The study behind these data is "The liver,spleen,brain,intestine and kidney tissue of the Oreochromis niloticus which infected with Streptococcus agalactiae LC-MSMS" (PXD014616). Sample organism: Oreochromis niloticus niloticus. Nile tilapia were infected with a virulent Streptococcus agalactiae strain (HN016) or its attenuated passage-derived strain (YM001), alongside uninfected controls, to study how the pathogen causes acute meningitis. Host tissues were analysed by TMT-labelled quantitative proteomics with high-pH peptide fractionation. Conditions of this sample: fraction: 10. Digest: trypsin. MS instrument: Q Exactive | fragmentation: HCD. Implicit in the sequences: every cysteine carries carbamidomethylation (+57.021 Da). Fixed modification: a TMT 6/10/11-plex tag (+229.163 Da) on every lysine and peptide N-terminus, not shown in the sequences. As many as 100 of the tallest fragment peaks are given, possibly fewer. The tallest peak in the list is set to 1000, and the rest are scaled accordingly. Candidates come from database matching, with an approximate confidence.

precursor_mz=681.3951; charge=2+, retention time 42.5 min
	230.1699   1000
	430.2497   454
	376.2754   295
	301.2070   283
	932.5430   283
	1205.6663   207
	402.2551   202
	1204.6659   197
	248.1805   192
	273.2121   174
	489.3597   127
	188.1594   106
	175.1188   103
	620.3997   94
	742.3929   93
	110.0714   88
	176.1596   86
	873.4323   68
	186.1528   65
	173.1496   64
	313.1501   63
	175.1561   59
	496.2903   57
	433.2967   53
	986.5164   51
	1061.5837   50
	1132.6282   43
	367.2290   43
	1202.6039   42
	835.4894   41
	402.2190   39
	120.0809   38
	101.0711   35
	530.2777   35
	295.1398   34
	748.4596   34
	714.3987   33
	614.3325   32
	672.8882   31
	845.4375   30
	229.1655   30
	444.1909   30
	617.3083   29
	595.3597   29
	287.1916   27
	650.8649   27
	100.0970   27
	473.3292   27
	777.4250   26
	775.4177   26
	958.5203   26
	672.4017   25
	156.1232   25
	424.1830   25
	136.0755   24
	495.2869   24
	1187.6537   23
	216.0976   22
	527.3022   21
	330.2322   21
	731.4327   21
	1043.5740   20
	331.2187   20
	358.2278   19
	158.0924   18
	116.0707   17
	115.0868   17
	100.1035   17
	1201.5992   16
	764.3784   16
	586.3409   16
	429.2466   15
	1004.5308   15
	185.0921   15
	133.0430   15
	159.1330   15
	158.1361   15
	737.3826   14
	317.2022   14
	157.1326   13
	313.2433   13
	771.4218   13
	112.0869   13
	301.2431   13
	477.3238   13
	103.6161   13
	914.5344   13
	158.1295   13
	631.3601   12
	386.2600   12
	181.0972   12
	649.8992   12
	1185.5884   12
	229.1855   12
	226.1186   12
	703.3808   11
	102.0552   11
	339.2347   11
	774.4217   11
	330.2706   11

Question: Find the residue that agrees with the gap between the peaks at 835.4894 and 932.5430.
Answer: Observed difference: 97.0536. Matching residue: proline (P). Residue mass: 97.0528.

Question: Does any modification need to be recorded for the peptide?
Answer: The answer is no.

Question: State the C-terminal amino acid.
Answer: It is lysine (K).

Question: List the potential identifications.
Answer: AEPSQMLK [firm, 99%]

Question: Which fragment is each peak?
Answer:
y1	376.2754
y2	489.3597
y3	620.3997
y4	748.4596
y5	835.4894
y6	932.5430
y7	1061.5837
b1	301.2070
b2	430.2497
b3	527.3022
b4	614.3325
b5	742.3929
b6	873.4323
b7	986.5164
y4-NH3	731.4327
y6-H2O	914.5344
y7-H2O	1043.5740
a1	273.2121
a2	402.2551
a4	586.3409
a5	714.3987
a6	845.4375
a7	958.5203
precursor-NH3^2	672.8882
int. PSQ-H2O	295.1398
int. PSQ	313.1501
int. PSQM	444.1909
imm. Q	101.0711
imm. E	102.0552
intact tag	230.1699

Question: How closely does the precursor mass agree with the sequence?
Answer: The calculated m/z equals 681.3968; accordingly, the error equals -2.5 ppm.

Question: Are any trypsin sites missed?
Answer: None present.

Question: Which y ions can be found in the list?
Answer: y1, y2, y3, y4, y5, y6 and y7.

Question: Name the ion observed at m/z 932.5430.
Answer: m/z 932.5430 corresponds to y6, i.e. the last 6 residues (PSQMLK), charge 1+.